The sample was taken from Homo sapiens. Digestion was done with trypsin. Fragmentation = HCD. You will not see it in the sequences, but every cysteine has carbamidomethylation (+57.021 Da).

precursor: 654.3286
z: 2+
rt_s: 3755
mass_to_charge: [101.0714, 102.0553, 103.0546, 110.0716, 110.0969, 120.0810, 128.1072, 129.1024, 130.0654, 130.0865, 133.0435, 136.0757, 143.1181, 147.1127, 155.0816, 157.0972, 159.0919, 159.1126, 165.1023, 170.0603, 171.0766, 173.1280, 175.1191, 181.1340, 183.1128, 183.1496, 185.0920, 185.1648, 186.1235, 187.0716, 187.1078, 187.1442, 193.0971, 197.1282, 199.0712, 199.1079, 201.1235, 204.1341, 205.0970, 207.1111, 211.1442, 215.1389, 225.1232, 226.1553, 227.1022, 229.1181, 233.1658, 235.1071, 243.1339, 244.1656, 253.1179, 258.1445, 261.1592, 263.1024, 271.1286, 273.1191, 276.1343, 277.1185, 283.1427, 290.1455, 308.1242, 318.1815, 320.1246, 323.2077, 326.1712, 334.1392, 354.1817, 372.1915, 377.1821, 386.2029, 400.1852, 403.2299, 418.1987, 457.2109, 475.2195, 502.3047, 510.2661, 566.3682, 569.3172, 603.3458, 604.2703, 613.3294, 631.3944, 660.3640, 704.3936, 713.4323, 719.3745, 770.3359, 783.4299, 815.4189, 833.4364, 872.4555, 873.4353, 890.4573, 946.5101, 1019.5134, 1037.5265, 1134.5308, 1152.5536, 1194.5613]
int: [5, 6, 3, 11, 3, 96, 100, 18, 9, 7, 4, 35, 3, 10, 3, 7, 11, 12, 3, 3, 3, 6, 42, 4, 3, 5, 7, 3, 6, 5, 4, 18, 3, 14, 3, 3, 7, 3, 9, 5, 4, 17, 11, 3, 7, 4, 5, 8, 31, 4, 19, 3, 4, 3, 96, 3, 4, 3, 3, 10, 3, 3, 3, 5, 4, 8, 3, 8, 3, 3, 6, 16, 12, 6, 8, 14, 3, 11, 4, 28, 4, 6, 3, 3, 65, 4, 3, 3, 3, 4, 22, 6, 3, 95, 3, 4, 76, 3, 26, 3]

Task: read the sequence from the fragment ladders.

The precursor m/z of 654.3286 at charge 2+ translates to a neutral mass of 1306.643 Da.

y ladder (C-terminus first), start = water + proton (19.018):
y1 175.1191: +156.1013 = R
y2 290.1455: +115.0264 = D
y3 403.2299: +113.0844 = L/I
y5 603.3458: +200.1159 = maybe L/I + S, or T + V; order not shown
y6 704.3936: +101.0478 = T
y7 833.4364: +129.0428 = E
y8 890.4573: +57.0209 = G
y9 1037.5265: +147.0692 = F
y10 1152.5536: +115.0271 = D
Subtract the last y ion from the whole peptide (MH+): 155.10 = L/I with the terminal +42.01

b series, read from the N-terminus, beginning at a proton (1.007):
b(n) 271.1286: +270.1213 = a gap that this step does not resolve
b(n) 418.1987: +147.0701 = F
b(n) 475.2195: +57.0208 = G

Sequence with mass gaps: [+42.0106]-LDFGET<200.1159>LDR. L = Leu or Ile.

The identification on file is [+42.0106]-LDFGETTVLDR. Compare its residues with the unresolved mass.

200.1159 Da is TV, whose residues add up to 200.116.
The whole peptide comes to 1306.640 Da, against 1306.643 measured.

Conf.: 0.99
Ion assignments: 175.12 -> y1 | 290.15 -> y2 | 403.23 -> y3 | 603.35 -> y5 | 704.39 -> y6 | 833.44 -> y7 | 890.46 -> y8 | 1037.53 -> y9 | 1152.55 -> y10 | 271.13 -> b2 | 418.20 -> b3 | 475.22 -> b4 | 273.12 -> y2-NH3 | 386.20 -> y3-NH3 | 815.42 -> y7-H2O | 872.46 -> y8-H2O | 873.44 -> y8-NH3 | 1019.51 -> y9-H2O | 510.27 -> y9-H2O++ | 253.12 -> b2-H2O | 400.19 -> b3-H2O | 457.21 -> b4-H2O | 128.11 -> a1 | 243.13 -> a2 | 173.13 -> int. TV-CO | 183.11 -> int. TV-H2O | 187.07 -> int. GE | 201.12 -> int. TV | 205.10 -> int. FG | 229.12 -> int. LD | 235.11 -> int. DF-CO | 263.10 -> int. DF | 320.12 -> int. DFG | 334.14 -> int. FGE | 102.06 -> immonium E | 120.08 -> immonium F